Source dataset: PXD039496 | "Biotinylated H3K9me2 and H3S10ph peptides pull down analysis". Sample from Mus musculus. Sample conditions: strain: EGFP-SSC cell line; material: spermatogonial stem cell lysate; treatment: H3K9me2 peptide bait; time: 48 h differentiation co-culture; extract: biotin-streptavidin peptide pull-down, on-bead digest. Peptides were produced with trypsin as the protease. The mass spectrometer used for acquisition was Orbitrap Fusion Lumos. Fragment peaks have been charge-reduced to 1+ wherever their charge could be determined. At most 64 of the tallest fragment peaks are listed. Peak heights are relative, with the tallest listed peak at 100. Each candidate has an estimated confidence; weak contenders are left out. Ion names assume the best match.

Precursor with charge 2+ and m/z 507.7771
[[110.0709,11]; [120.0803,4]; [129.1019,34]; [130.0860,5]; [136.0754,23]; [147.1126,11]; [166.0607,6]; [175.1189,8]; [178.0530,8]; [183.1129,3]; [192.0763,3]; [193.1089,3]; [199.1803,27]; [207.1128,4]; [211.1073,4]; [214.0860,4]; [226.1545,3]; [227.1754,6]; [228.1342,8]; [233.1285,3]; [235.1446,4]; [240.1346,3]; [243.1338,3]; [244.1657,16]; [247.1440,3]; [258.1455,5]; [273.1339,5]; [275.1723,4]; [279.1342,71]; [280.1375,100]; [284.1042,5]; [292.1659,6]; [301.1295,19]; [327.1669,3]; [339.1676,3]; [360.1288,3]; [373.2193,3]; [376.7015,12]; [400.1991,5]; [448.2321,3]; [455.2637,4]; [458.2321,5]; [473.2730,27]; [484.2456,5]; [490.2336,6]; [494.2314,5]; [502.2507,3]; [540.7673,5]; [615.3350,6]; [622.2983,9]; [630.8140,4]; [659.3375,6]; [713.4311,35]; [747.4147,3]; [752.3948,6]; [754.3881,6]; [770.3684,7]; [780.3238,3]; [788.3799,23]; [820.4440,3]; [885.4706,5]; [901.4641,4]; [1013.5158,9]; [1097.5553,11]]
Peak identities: y1 +K = 147.1126; y2 +Q = 275.1723; y4 +PT = 473.2730; y6 +AD = 659.3375; y7 +E = 788.3799; y8 +I = 901.4641; b2 +II = 227.1754; y1-H2O = 129.1019; y1-NH3 = 130.0860; y2-NH3 = 258.1455; y4-H2O = 455.2637; y4-H2O++ = 228.1342; y7-H2O = 770.3684; a2 = 199.1803; PTQ internal = 327.1669
Proposed peptide: IIEADPTQK (99%)
Mods: none
Molecular formula: C44H75N11O16
Observed mass: 1013.540 Da
Order taken from the database: A4-D5, P6-T7